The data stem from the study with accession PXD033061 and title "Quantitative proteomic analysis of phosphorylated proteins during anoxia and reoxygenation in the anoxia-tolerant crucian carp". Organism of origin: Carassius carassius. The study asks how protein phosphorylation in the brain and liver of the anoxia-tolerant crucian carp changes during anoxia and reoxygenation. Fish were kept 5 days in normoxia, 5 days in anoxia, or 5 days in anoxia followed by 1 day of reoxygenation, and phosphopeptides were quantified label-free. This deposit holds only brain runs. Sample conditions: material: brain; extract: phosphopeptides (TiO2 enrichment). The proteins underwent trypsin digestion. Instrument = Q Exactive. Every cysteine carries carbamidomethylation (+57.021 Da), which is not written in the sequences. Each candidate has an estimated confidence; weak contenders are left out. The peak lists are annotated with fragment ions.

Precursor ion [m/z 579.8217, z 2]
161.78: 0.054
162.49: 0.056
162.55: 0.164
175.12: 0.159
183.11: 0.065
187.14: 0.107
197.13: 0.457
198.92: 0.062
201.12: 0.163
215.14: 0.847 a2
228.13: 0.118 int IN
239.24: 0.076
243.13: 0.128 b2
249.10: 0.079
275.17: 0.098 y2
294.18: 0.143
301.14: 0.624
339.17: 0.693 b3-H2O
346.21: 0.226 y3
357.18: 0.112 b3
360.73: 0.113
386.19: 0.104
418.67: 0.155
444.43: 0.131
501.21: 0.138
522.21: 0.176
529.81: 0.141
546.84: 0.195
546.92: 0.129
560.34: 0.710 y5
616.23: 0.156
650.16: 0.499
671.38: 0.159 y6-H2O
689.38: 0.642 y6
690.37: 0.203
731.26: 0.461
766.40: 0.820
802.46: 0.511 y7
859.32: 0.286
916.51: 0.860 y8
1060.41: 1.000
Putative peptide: EINLETLAQK
Probability: 99%
Molecular formula: C50H87N13O18 | Monoisotopic mass: 1157.6292 Da | Mass error: -0.3 ppm | Measured neutral mass: 1157.629 Da | Order not shown by the fragments: E1-I2, T6-L7, Q9-K10